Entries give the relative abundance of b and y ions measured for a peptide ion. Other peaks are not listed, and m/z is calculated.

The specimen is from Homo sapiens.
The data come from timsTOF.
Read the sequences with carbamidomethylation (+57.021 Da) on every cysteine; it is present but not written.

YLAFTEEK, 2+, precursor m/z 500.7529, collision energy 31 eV
pic 276.1554 / 40 (y2)
pic 348.1918 / 37 (b3)
pic 405.1980 / 55 (y3)
pic 495.2602 / 100 (b4)
pic 506.2457 / 48 (y4)
pic 596.3079 / 62 (b5)
pic 653.3141 / 73 (y5)
pic 724.3512 / 62 (y6)
pic 725.3505 / 41 (b6)
pic 837.4352 / 69 (y7)

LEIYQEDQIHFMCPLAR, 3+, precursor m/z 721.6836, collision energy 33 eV
pic 243.1339 / 40 (b2)
pic 356.2180 / 47 (b3)
pic 359.2401 / 60 (y3)
pic 447.7198 / 45 (y7(2+))
pic 456.2929 / 64 (y4)
pic 516.2493 / 62 (y8(2+))
pic 519.2813 / 10 (b4)
pic 616.3235 / 43 (y5)
pic 694.3341 / 68 (y11(2+))
pic 747.3640 / 41 (y6)
pic 758.8554 / 45 (y12(2+))
pic 776.3825 / 25 (b6)
pic 822.8847 / 59 (y13(2+))
pic 891.4094 / 7 (b7)
pic 894.4324 / 59 (y7)
pic 904.4164 / 100 (y14(2+))
pic 960.9584 / 42 (y15(2+))
pic 1025.4797 / 42 (y16(2+))
pic 1031.4913 / 14 (y8)

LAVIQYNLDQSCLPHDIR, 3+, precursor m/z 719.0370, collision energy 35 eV
pic 284.1969 / 36 (b3)
pic 288.2030 / 22 (y2)
pic 397.2809 / 57 (b4)
pic 525.3395 / 29 (b5)
pic 540.2889 / 14 (y4)
pic 620.7906 / 46 (y10(2+))
pic 637.3416 / 100 (y5)
pic 677.3326 / 23 (y11(2+))
pic 688.4028 / 11 (b6)
pic 734.3541 / 46 (y12(2+))
pic 750.4257 / 15 (y6)
pic 802.4457 / 28 (b7)
pic 815.8857 / 60 (y13(2+))
pic 879.9150 / 35 (y14(2+))
pic 910.4564 / 24 (y7)
pic 915.5298 / 33 (b8)
pic 936.4571 / 24 (y15(2+))
pic 985.9913 / 30 (y16(2+))
pic 997.4884 / 19 (y8)
pic 1021.5098 / 50 (y17(2+))
pic 1125.5470 / 24 (y9)
pic 1158.6154 / 42 (b10)
pic 1353.6580 / 5 (y11)
pic 1518.7621 / 30 (b13)

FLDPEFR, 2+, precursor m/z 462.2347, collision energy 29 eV
pic 322.1874 / 40 (y2)
pic 451.2299 / 32 (y3)
pic 548.2827 / 100 (y4)
pic 602.2820 / 19 (b5)
pic 663.3097 / 40 (y5)
pic 776.3937 / 19 (y6)

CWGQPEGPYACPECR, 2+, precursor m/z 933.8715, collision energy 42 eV
pic 347.1172 / 100 (b2)
pic 404.1387 / 63 (b3)
pic 532.1973 / 80 (b4)
pic 561.2449 / 12 (y4)
pic 721.2756 / 63 (y5)
pic 792.3127 / 35 (y6)
pic 815.3141 / 71 (b7)
pic 1052.4288 / 34 (y8)
pic 1109.4503 / 78 (y9)
pic 1146.4673 / 81 (b10)
pic 1238.4929 / 73 (y10)
pic 1306.4979 / 9 (b11)
pic 1335.5457 / 19 (y11)

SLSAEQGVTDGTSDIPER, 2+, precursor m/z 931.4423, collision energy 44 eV
pic 288.1554 / 100 (b3)
pic 488.2351 / 47 (b5)
pic 514.2984 / 43 (y4)
pic 716.3574 / 43 (y6)
pic 772.3835 / 14 (b8)
pic 1090.5011 / 68 (y10)
pic 1189.5696 / 11 (y11)
pic 1246.5909 / 85 (y12)
pic 1374.6495 / 54 (y13)

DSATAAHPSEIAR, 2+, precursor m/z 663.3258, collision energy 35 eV
pic 274.1034 / 30 (b3)
pic 359.2401 / 71 (y3)
pic 517.2253 / 42 (b6)
pic 575.3148 / 39 (y5)
pic 654.2842 / 34 (b7)
pic 672.3675 / 100 (y6)
pic 809.4265 / 52 (y7)
pic 880.4636 / 53 (y8)
pic 951.5007 / 50 (y9)
pic 1052.5483 / 64 (y10)

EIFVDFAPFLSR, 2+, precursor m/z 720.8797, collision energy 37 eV
pic 243.1339 / 39 (b2)
pic 390.2024 / 50 (b3)
pic 489.2708 / 100 (b4)
pic 604.2977 / 16 (b5)
pic 619.3562 / 94 (y5)
pic 690.3933 / 14 (y6)
pic 751.3661 / 35 (b6)
pic 837.4617 / 51 (y7)
pic 952.4887 / 56 (y8)
pic 1051.5571 / 24 (y9)
pic 1198.6255 / 47 (y10)